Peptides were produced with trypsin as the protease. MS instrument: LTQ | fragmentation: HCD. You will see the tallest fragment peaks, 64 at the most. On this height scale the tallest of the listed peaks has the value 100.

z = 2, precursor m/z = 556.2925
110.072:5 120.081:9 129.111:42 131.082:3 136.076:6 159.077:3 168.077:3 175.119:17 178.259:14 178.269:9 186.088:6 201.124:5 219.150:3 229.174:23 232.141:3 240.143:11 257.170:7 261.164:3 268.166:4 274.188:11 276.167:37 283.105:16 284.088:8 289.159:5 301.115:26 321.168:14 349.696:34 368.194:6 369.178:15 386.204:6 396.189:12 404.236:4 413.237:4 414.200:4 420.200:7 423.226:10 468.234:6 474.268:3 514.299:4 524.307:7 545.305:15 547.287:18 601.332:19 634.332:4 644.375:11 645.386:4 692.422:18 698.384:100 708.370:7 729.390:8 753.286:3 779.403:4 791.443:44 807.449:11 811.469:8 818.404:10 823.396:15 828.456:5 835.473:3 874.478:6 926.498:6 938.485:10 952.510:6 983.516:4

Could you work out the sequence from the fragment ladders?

The precursor appears at m/z 556.2925 with charge 2+; its neutral mass is 1110.570 Da.

We read the y series from the C-terminus, starting from water plus a proton (19.018):
y1 175.119: +156.101 = R
y2 276.167: +101.048 = T
y 601.332: +325.165 = a gap of unknown composition
y 698.384: +97.052 = P
y 811.469: +113.085 = L/I
y 926.498: +115.029 = D
y 983.516: +57.018 = G
MH+ exceeds the last y ion by 128.06, corresponding to Q

Start at 1.007 (a proton) and follow the b series from the N-terminus:
b2 186.088: +185.081 = a gap that could be A + N, or G + Q
b3 301.115: +115.027 = D
b4 414.200: +113.085 = L/I

These singly charged ions give only part of the sequence: QGDLP(325.165 Da)TR. L = Leu or Ile.

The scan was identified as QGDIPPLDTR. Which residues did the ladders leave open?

325.165 Da is PLD, whose residues add up to 325.164.
Whole peptide: calculated 1110.567 Da, measured 1110.570.

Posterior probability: 0.99
Ions assigned: 168.077: b2-H2O, 175.119: y1, 186.088: b2, 276.167: y2, 283.105: b3-H2O, 284.088: b3-NH3, 301.115: b3, 349.696: y6(2+), 386.204: a4, 396.189: b4-H2O, 414.200: b4, 423.226: int. DIPP, 547.287: parent-H2O(2+), 601.332: y5, 698.384: y6, 811.469: y7, 818.404: b8-H2O, 926.498: y8, 983.516: y9